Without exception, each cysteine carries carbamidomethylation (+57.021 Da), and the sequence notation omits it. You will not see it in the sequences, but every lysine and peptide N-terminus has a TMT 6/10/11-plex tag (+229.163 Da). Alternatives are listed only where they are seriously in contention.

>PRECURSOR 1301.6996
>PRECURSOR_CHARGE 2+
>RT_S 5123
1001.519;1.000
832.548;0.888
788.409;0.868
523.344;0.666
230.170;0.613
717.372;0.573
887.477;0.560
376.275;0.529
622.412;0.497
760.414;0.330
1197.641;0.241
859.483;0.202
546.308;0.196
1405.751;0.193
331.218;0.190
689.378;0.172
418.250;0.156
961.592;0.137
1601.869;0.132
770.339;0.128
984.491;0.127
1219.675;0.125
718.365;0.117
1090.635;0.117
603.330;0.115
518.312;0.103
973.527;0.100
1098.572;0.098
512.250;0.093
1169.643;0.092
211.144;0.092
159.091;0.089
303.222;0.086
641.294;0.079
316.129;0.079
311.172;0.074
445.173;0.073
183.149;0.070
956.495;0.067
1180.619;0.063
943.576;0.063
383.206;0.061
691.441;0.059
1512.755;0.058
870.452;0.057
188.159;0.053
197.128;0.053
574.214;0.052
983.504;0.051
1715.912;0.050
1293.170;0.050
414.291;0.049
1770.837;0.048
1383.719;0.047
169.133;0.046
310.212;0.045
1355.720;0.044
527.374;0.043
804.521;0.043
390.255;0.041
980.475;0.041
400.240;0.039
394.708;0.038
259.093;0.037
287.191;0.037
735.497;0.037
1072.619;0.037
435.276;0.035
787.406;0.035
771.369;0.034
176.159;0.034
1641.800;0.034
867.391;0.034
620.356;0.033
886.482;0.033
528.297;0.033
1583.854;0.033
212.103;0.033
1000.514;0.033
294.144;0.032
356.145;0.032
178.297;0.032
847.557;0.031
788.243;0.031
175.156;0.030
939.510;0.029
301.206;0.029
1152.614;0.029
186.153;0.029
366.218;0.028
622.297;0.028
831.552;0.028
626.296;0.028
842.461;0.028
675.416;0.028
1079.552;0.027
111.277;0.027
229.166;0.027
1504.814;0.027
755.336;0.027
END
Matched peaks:
159.091	immonium W
169.133	internal PV-CO
183.149	internal PI-CO
197.128	internal PV
211.144	internal PI
212.103	internal NP
230.170	tag ion
259.093	internal EE
303.222	a1
310.212	internal PIV
311.172	internal VNP
316.129	internal WE
331.218	b1
356.145	internal EEP
376.275	y1
383.206	internal PVW
390.255	a2
400.240	b2-H2O
418.250	b2
445.173	internal WEE
512.250	internal PVWE
518.312	a3
523.344	y2
528.297	b3-H2O
546.308	b3
574.214	internal WEEE
603.330	b4
622.412	y3
641.294	internal PVWEE
689.378	a5
717.372	b5
735.497	y4
760.414	a6
770.339	internal PVWEEE
788.409	b6
832.548	y5
859.483	a7
870.452	b7-NH3
887.477	b7
943.576	y6-H2O
961.592	y6
973.527	a8
983.504	b8-H2O
984.491	b8-NH3
1001.519	b8
1072.619	y7-H2O
1090.635	y7
1098.572	b9
1169.643	a10
1180.619	b10-NH3
1197.641	b10
1219.675	y8
1355.720	a11
1383.719	b11
1405.751	y9
1504.814	y10
1512.755	b12
1583.854	y11-H2O
1601.869	y11
1641.800	b13
1715.912	y12
1770.837	b14
Possible sequences:
1) TSQGNAVNPVWEEEPIVFK: very strong, 99%
Molecular formula: C113[13C]8H186N26[15N]2O35; Theoretical neutral mass: 2601.3844 Da; Intensity explained: 89%; Precursor neutral mass: 2601.385 Da; Order not fixed by the main ion series: none

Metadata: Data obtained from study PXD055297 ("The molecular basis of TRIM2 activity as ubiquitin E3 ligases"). Species in the dataset: Homo sapiens and Mus musculus. The sample: method: TMT isobaric labelling, high pH reversed-phase fractionation, nanoLC-MS/MS DDA; fraction: fraction 11. Protease for the digest: trypsin. Fragmentation = HCD.